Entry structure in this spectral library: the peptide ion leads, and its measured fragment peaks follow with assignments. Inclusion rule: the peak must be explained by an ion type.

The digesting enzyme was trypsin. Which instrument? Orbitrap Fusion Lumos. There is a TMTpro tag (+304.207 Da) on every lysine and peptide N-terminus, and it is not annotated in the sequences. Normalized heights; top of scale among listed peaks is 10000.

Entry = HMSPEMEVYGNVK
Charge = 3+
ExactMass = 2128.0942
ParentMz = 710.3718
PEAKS
227.1021/1915 int PE; 261.0895/848 int EM; 305.2143/1775 cleaved tag; 330.6769/1525 b3²⁺; 358.1431/1964 int PEM; 379.2036/1112 b4²⁺
434.7191/1458 b5-H2O²⁺; 442.2726/3182 b1; 443.7236/10000 b5²⁺; 451.3194/9801 y1; 487.1834/1775 int PEME; 509.2437/3316 b6²⁺
550.3889/2400 y2; 564.7597/834 b7-H2O²⁺; 565.2625/993 b7-H2O²⁺ iso1; 573.3126/2803 b2; 573.7646/7771 b7²⁺; 623.3009/1790 b8²⁺
642.3338/1435 b3-H2O; 660.3437/7169 b3; 664.4281/1618 y3; 704.4248/1001 y4-NH3; 721.4505/4990 y4; 884.5114/2868 y5
886.4408/1169 b5; 1017.4774/741 b6; 1146.5142/1136 b7
Conf.: 99%